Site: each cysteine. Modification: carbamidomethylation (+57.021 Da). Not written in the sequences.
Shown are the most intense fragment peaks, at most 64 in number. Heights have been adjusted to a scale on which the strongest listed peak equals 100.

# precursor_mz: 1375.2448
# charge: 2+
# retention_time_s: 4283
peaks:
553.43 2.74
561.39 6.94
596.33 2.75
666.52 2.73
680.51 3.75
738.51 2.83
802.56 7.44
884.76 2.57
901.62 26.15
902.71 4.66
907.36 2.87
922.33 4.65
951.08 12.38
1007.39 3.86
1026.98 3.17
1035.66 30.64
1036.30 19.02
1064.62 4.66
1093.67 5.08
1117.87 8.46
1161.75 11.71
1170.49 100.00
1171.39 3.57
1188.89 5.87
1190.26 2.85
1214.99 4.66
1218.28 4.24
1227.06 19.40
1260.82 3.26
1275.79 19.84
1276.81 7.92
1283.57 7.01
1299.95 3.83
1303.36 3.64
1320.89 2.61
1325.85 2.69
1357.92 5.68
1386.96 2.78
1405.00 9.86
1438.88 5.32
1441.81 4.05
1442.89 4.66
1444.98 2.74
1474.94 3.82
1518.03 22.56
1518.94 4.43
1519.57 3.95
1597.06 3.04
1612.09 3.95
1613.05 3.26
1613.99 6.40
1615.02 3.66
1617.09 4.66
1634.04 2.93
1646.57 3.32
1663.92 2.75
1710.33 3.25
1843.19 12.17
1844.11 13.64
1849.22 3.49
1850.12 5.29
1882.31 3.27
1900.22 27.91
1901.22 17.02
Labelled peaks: y5 = 561.39; y7 = 802.56; y8 = 901.62; y10 = 1117.87; y11 = 1188.89; y12 = 1275.79; y13 = 1405.00; y14 = 1518.03; y15 = 1617.09; y17 = 1843.19; y17++ = 922.33; y18 = 1900.22; y19++ = 1007.39; y20++ = 1035.66; y23++ = 1170.49; y24++ = 1227.06; y25++ = 1283.57; b7 = 680.51; b15 = 1474.94; b19 = 1849.22; y8-NH3 = 884.76; y13-H2O = 1386.96; y18-H2O = 1882.31; y8 isotope = 902.71; y12 isotope = 1276.81; y14 isotope = 1518.94; y17 isotope = 1844.11; y18 isotope = 1901.22
Best candidate: IALLPGDGIGPEVLESATDVLKSVAER (prob. 0.99)
Elemental formula: C121H205N31O41
Calculated mass: 2748.4909 Da
Precursor mass error: -5.8 ppm
Matched intensity: 70%
Protein: 3-isopropylmalate dehydrogenase (leuB, P05645)
Protein positions: 5-31
Neutral mass: 2748.475 Da

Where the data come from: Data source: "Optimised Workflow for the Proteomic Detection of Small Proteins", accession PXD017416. The sample derives from Bacillus subtilis subsp. subtilis str. 168. Sample details: strain: 168 trp+; material: cells (intracellular proteins); extract: Arg-C digest; method: LTQ Orbitrap Elite, CID. Dissociation method: CID. MS2 resolution: low (0.5 m/z tolerance).